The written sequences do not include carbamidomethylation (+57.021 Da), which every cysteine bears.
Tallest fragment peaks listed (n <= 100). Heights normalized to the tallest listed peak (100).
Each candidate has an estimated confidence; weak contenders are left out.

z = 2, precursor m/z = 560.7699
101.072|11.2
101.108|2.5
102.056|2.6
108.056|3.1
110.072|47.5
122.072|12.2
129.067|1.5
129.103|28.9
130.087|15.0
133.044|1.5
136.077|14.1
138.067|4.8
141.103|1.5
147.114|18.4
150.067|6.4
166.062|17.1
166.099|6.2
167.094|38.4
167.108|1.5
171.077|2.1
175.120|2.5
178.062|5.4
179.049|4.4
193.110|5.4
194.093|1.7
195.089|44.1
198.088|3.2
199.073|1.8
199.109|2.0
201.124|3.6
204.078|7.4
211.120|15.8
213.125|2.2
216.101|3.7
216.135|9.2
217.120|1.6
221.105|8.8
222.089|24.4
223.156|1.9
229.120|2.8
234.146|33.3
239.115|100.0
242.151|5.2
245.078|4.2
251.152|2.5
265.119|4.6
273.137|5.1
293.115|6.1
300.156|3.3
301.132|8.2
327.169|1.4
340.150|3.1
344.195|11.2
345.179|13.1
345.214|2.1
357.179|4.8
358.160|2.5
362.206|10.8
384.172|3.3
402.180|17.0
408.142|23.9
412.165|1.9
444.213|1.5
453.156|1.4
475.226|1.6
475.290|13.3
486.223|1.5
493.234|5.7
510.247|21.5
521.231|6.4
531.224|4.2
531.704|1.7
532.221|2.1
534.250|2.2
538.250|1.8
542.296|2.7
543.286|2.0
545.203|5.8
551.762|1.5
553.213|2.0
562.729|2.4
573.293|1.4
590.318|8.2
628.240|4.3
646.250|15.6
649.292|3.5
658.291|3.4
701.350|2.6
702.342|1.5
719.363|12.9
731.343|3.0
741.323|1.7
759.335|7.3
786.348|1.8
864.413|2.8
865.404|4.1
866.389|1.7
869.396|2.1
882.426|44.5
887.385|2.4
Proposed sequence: THYEDLQSK (confidence 0.99)
Modified residues: none
Chemical formula: C48H73N13O18
Share of listed intensity explained: 71%
Bonds covered: 8 of 8
Protein's organism: Candida albicans
Precursor neutral mass: 1119.525 Da
Annotated peaks:
* 147.114 = y1+
* 234.146 = y2+
* 362.206 = y3+
* 475.290 = y4+
* 590.318 = y5+
* 719.363 = y6+
* 882.426 = y7+
* 510.247 = y8++
* 239.115 = b2+
* 402.180 = b3+
* 531.224 = b4+
* 646.250 = b5+
* 759.335 = b6+
* 129.103 = y1-H2O+
* 130.087 = y1-NH3+
* 216.135 = y2-H2O+
* 217.120 = y2-NH3+
* 344.195 = y3-H2O+
* 345.179 = y3-NH3+
* 573.293 = y5-NH3+
* 701.350 = y6-H2O+
* 864.413 = y7-H2O+
* 865.404 = y7-NH3+
* 221.105 = b2-H2O+
* 384.172 = b3-H2O+
* 628.240 = b5-H2O+
* 741.323 = b6-H2O+
* 211.120 = a2+
* 731.343 = a6+
* 551.762 = precursor-H2O++
* 198.088 = internal QS-H2O
* 201.124 = internal DL-CO
* 216.101 = internal QS
* 229.120 = internal DL
* 242.151 = internal LQ
* 245.078 = internal ED
* 265.119 = internal YE-CO
* 273.137 = internal HY-CO
* 293.115 = internal YE
* 301.132 = internal HY
* 340.150 = internal EDL-H2O
* 357.179 = internal DLQ
* 358.160 = internal EDL
* 408.142 = internal YED
* 444.213 = internal DLQS
* 486.223 = internal EDLQ
* 521.231 = internal YEDL
* 545.203 = internal HYED
* 101.072 = imm Q
* 101.108 = imm K
* 102.056 = imm E
* 110.072 = imm H
* 136.077 = imm Y

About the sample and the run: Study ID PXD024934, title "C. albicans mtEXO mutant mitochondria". Species of origin: Candida albicans. Recorded for this sample: material: isolated mitochondria; extract: FASP trypsin digest. Cleaved with trypsin. The fragmentation method was HCD, and the measurements were made on LTQ Orbitrap Elite.